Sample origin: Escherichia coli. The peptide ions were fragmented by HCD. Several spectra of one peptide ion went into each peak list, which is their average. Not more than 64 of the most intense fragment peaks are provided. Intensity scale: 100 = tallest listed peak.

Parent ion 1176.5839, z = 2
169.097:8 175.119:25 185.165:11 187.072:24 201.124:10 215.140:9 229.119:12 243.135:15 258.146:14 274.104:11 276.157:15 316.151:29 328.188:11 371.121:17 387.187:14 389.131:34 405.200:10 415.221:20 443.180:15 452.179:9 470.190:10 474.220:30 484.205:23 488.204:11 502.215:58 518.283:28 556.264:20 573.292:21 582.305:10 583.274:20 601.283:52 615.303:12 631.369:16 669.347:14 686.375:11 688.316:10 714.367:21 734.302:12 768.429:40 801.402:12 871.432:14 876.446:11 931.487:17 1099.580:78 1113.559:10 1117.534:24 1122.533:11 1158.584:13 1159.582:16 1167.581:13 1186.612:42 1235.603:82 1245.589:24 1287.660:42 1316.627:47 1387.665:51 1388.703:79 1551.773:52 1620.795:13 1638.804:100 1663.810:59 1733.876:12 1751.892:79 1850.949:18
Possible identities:
1. GESDLVLSYTTSPAYHILEEK, firm, 99%
PTMs: none | Elemental formula: C105H162N24O37 | Intensity explained: 70% | Backbone bonds with an ion: 17 of 20 | Taxon: Escherichia coli | Stretches of unproven order: G1-E2, P13-A14, E20-K21
Peak annotations:
int PA: 169.097
b2: 187.072
int LS: 201.124
int LE-CO: 215.140
int DL: 229.119
int LE: 243.135
y2-H2O: 258.146
b3: 274.104
y2: 276.157
int SDL: 316.151
int DLV: 328.188
b4-H2O: 371.121
y3-H2O: 387.187
b4: 389.131
y3: 405.200
int SDLV: 415.221
a5: 474.220
b5-H2O: 484.205
b5: 502.215
y4: 518.283
a6: 573.292
int PAYHI: 582.305
b6-H2O: 583.274
b6: 601.283
y5: 631.369
a7: 686.375
b7: 714.367
y6: 768.429
b8: 801.402
y15(2+): 876.446
y7: 931.487
y9: 1099.580
parent-H2O(2+): 1167.581
y10: 1186.612
y11: 1287.660
y12: 1388.703
y13: 1551.773
y14-H2O: 1620.795
y14: 1638.804
y15-H2O: 1733.876
y15: 1751.892
y16: 1850.949